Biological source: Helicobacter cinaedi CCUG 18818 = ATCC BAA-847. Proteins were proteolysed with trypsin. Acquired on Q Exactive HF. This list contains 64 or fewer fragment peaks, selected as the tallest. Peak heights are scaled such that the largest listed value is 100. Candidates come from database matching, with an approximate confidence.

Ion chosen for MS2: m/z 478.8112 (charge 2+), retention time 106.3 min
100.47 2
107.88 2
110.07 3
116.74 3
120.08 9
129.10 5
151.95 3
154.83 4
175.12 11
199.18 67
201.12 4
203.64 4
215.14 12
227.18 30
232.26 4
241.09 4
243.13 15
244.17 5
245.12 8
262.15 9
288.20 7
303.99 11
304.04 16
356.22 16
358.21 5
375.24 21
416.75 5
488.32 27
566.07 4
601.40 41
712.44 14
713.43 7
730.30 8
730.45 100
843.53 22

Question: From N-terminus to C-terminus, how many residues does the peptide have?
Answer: Its length is 8 residues.

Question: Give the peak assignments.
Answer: 175.12 y1 +R | 262.15 y2 +S | 375.24 y3 +I | 488.32 y4 +L | 601.40 y5 +L | 730.45 y6 +E | 843.53 y7 +L | 227.18 b2 +LL | 356.22 b3 +E | 245.12 y2-NH3 | 358.21 y3-NH3 | 712.44 y6-H2O | 713.43 y6-NH3 | 199.18 a2 | 201.12 internal IS | 215.14 internal LE-CO | 243.13 internal LE

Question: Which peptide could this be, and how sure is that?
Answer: LLELLISR
Confidence in the match: 99%